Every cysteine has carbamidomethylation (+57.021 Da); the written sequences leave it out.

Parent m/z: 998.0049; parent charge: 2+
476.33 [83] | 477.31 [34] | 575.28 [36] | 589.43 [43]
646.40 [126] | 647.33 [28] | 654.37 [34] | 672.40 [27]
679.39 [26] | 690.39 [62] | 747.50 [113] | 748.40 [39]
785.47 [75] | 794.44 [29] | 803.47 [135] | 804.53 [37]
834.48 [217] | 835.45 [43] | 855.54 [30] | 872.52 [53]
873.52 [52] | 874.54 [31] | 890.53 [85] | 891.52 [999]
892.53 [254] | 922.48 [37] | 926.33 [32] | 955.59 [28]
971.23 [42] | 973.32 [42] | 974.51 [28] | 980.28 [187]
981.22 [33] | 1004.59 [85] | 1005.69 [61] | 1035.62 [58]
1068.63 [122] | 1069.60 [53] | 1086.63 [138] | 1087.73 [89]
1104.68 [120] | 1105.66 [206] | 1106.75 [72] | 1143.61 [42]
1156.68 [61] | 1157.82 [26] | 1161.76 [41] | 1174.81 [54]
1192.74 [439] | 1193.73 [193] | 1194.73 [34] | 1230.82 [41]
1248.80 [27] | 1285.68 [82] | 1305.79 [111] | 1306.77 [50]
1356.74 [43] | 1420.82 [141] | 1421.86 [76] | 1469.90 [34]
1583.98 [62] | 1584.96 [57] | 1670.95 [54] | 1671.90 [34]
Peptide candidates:
- GPVASYDISTLGSTGLTAER	high, 99%
Modified residues: none
Mass error: -0.2 ppm
Intensity explained: 80%
Cleavages seen: 13 of 19
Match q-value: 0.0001
Labelled peaks: 476.33 y4, 477.31 y4 13C, 575.28 b6, 589.43 y5, 646.40 y6, 647.33 y6 13C, 672.40 b7-H2O, 690.39 b7, 747.50 y7, 748.40 y7 13C, 785.47 b8-H2O, 803.47 b8, 804.53 b8 13C, 834.48 y8, 835.45 y8 13C, 872.52 b9-H2O, 890.53 b9, 891.52 y9, 892.53 y9 13C, 1004.59 y10, 1005.69 y10 13C, 1086.63 b11-H2O, 1087.73 b11-H2O 13C, 1104.68 b11, 1105.66 y11, 1106.75 y11 13C, 1143.61 b12-H2O, 1161.76 b12, 1174.81 y12-H2O, 1192.74 y12, 1193.73 y12 13C, 1230.82 b13-H2O, 1248.80 b13, 1305.79 y13, 1306.77 y13 13C, 1420.82 y14, 1421.86 y14 13C, 1583.98 y15, 1584.96 y15 13C, 1670.95 y16, 1671.90 y16 13C

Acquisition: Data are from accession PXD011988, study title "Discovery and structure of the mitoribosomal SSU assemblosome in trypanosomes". The analysed material came from Trypanosoma brucei brucei TREU927. Conditions of this sample: strain: TREU927; material: affinity-purified mitoribosomal small subunit assembly intermediate. Cleavage enzyme: trypsin. Acquired on LTQ Orbitrap Elite. Fragment tolerance: 0.5 m/z.